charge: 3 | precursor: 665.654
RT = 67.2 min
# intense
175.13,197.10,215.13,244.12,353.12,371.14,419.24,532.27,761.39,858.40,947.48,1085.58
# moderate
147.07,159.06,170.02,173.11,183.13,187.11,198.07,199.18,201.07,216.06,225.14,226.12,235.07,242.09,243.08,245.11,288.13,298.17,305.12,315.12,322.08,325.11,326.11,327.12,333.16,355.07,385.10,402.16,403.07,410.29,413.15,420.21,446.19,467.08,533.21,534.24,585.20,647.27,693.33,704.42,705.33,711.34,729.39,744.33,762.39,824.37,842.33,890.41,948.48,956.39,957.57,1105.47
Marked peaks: 175.13 = y1, 322.08 = y2, 419.24 = y3, 532.27 = y4, 647.27 = y5, 704.42 = y6, 761.39 = y7, 371.14 = b3, 585.20 = b5, 305.12 = y2-NH3, 744.33 = y7-NH3, 225.14 = b2-H2O, 215.13 = a2, 353.12 = b3-H2O or y6 2+, 890.41 = y8 or b8, 947.48 = y9 or b9, 1105.47 = b11 or y11, 420.21 = y3 13C, 533.21 = y4 13C, 762.39 = y7 13C
Assignment: ELQVDFGTGTGEGGDIPFR
Est. probability: 0.99
Lower-ranked matches: none close
Formula: C87H131N23O31
Explained intensity: 49%
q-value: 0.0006
Order not shown by the fragments: E1-Q3, V4-D5, F6-E12

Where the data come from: Cleavage enzyme: trypsin. For these spectra the fragmentation method was HCD. Fragment masses are of low resolution, good to about 0.5 m/z.